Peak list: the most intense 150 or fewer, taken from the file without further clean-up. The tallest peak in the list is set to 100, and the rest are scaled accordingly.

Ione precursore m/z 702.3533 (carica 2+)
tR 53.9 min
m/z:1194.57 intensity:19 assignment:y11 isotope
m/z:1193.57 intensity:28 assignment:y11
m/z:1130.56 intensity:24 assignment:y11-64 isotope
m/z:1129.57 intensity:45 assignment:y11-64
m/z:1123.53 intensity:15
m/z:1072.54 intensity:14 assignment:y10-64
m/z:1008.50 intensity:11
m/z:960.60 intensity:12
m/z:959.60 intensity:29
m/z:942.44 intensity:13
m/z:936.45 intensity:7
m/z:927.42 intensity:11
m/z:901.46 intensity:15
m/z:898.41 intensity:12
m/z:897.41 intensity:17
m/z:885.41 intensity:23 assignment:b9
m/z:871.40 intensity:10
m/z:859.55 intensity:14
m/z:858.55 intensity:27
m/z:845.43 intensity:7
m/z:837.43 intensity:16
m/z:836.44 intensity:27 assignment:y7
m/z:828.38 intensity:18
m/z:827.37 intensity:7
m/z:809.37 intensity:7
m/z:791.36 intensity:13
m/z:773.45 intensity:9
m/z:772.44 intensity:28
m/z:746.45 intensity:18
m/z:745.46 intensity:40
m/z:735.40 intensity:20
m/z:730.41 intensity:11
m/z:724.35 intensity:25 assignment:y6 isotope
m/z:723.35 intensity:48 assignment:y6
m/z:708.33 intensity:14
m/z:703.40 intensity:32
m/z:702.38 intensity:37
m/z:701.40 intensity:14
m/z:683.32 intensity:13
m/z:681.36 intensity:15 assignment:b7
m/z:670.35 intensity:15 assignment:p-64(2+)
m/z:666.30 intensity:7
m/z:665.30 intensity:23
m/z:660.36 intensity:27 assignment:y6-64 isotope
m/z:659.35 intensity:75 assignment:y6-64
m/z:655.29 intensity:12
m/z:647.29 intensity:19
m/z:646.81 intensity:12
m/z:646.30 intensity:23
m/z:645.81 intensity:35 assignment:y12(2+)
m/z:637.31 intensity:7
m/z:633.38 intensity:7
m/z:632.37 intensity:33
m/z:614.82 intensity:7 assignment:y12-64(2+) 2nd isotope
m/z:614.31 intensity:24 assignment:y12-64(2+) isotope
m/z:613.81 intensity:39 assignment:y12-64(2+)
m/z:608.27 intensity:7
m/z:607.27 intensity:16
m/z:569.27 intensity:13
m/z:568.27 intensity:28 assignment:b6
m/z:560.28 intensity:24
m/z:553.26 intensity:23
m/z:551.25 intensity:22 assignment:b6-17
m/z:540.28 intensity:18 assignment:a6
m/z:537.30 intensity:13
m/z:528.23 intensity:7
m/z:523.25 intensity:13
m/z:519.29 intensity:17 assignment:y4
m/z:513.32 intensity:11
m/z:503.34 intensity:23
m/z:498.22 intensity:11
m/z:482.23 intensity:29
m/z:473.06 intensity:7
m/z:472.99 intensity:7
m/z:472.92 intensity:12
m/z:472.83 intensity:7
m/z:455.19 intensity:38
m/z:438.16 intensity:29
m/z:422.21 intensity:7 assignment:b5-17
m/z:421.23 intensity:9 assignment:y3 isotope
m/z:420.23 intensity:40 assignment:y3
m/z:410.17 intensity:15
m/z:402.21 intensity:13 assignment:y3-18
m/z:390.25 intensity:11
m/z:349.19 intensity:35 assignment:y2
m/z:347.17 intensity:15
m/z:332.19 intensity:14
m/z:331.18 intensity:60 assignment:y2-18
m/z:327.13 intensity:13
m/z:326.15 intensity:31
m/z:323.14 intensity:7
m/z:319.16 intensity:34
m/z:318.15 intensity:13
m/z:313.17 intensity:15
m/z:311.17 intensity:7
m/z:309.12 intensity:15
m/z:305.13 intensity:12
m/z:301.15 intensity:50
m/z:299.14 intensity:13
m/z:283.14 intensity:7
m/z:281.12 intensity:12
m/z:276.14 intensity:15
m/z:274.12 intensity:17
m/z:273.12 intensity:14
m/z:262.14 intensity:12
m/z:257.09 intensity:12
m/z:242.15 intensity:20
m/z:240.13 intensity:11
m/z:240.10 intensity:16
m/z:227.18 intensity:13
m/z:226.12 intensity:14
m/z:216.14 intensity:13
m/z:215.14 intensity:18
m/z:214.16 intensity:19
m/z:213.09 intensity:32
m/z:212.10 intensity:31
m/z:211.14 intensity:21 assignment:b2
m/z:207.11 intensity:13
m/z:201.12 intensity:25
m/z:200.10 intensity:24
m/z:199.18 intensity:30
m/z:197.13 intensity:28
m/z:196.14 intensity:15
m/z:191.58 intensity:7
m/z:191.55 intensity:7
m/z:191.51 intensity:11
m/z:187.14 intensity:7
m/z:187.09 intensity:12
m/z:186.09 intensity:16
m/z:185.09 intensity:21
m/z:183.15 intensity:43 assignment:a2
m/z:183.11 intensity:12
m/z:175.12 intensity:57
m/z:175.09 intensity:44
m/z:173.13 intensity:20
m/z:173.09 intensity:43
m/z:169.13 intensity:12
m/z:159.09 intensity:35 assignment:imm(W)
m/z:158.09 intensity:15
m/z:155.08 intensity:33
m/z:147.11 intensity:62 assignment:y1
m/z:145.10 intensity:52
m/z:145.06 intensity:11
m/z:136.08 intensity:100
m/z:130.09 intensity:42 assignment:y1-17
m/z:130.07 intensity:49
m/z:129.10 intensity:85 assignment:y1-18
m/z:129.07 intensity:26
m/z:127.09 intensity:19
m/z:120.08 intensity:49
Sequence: LPGGNEIGM(ox)VAW(ox)K [90%]
Mods: oxidation on M9 and oxidation on W12
Precursor mass error: +0.4 ppm
Matched intensity: 32%
Backbone bonds with an ion: 8 of 12
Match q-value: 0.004
Source protein: Acetyl-CoA carboxylase 1 (ACACA, Q13085)
Neutral mass: 1402.692 Da

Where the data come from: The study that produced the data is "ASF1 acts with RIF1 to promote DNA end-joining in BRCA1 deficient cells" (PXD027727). Species: Homo sapiens. Conditions of this sample: strain: HEK293T; material: cells; genotype: SFB tag knock-in at endogenous RIF1 N-terminus; treatment: bait: SFB-RIF1; extract: soluble fraction, tandem affinity purification. The digesting enzyme was trypsin. MS2 spectra: HCD, acquired on Q Exactive HF.